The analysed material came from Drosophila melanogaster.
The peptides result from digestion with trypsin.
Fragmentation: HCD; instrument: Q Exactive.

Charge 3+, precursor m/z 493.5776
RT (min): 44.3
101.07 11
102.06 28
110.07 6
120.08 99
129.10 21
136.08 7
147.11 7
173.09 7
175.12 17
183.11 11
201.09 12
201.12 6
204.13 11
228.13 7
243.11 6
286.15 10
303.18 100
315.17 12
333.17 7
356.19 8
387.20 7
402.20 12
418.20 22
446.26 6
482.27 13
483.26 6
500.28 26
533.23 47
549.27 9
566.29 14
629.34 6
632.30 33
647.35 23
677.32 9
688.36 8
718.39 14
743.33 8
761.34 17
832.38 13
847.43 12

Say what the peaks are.
175.12 = y1+, 303.18 = y2+, 418.20 = y3+, 533.23 = y4+, 632.30 = y5+, 761.34 = y6+, 832.38 = y7+, 387.20 = b4+, 500.28 = b5+, 647.35 = b6+, 718.39 = b7+, 847.43 = b8+, 286.15 = y2-NH3+, 743.33 = y6-H2O+, 482.27 = b5-H2O+, 629.34 = b6-H2O+, 173.09 = internal AE-CO, 183.11 = internal SL-H2O, 201.09 = internal AE, 201.12 = internal SL, 315.17 = internal NSL, 101.07 = imm. Q, 102.06 = imm. E, 120.08 = imm. F

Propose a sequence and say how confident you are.
KGNSLFAEVDDQR (0.99)

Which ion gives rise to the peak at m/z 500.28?
The signal at m/z 500.28 is annotated b5+: the first 5 residues (KGNSL), charge 1+.

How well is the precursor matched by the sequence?
The theoretical value, m/z 493.5793, yields a relative error of -3.5 ppm.